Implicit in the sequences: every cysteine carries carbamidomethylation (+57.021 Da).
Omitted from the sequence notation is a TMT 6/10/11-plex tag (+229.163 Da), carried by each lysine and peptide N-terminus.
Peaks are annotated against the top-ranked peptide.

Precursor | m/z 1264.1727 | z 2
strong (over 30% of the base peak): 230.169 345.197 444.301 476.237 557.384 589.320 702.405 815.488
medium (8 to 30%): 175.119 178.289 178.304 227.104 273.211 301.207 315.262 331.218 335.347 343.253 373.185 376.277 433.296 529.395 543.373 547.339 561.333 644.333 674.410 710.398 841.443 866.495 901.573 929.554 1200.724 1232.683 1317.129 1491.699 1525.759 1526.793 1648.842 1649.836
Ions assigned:
376.277  y1
433.296  y2
547.339  y3
710.398  y4
866.495  y6
345.197  b1
476.237  b2
589.320  b3
702.405  b4
815.488  b5
674.410  a4
227.104  PE internal
230.169  tag ion
Possible peptides:
* DMIILPEM(ox)VGSMVGVYNGK, probability 75%
* DMIILPEMVGSM(ox)VGVYNGK, probability 25%
These differ only in where the modification sits.
Observed mass: 2526.331 Da

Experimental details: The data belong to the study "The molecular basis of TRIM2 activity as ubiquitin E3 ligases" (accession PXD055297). Organisms in this study: Homo sapiens and Mus musculus. Sample conditions: method: TMT isobaric labelling, high pH reversed-phase fractionation, nanoLC-MS/MS DDA; fraction: fraction 7. Peptides were generated by digestion with trypsin. Peptides were fragmented with HCD.